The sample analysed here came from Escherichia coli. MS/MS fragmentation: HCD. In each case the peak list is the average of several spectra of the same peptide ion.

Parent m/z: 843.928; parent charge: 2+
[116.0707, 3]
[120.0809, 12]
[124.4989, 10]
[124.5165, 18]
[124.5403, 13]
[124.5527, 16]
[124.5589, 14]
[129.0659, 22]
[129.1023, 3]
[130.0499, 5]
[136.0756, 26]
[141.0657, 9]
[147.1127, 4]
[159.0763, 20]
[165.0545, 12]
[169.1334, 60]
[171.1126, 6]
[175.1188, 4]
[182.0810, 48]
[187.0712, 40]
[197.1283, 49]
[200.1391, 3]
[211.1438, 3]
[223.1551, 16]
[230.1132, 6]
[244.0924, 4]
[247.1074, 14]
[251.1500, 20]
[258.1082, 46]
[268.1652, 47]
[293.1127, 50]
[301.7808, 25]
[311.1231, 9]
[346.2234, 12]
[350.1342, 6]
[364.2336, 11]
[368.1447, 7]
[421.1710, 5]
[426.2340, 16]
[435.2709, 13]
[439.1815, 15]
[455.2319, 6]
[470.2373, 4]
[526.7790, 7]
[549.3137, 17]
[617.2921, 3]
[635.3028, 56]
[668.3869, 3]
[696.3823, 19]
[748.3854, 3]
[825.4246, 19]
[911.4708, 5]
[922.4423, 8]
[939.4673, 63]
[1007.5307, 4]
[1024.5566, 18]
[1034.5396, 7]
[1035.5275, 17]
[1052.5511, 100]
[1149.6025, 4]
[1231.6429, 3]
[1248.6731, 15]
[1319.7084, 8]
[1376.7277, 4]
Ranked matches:
1) HILANFENLPVAGEY, 99%
Cleavages seen: 13 of 14 | Source protein: Quinone-dependent D-lactate dehydrogenase (dld, P06149) | Position in protein: 295-309 | Protein's organism: Escherichia coli | Order not fixed by the main ion series: H1-I2
Explained peaks: [(120.08, "imm(F)"), (129.07, "internal AG"), (136.08, "imm(Y)"), (159.08, "internal GE-CO"), (169.13, "internal PV-CO"), (171.11, "internal VA"), (182.08, "y1"), (187.07, "internal GE"), (197.13, "internal PV"), (211.14, "internal LP"), (223.16, "a2"), (244.09, "internal EN"), (251.15, "b2"), (258.11, "internal AGE"), (268.17, "internal PVA"), (293.11, "y2-H2O"), (311.12, "y2"), (346.22, "b3-H2O"), (350.13, "y3-H2O"), (364.23, "b3"), (368.14, "y3"), (421.17, "y4-H2O"), (435.27, "b4"), (439.18, "y4"), (470.24, "b8^2+"), (526.78, "b9^2+"), (549.31, "b5"), (617.29, "y6-H2O"), (635.30, "y6"), (668.39, "a6"), (696.38, "b6"), (748.39, "y7"), (825.42, "b7"), (911.47, "a8"), (922.44, "b8-NH3"), (939.47, "b8"), (1024.56, "a9"), (1034.54, "b9-H2O"), (1035.53, "b9-NH3"), (1052.55, "b9"), (1149.60, "b10"), (1231.64, "b11-NH3"), (1248.67, "b11"), (1319.71, "b12"), (1376.73, "b13")]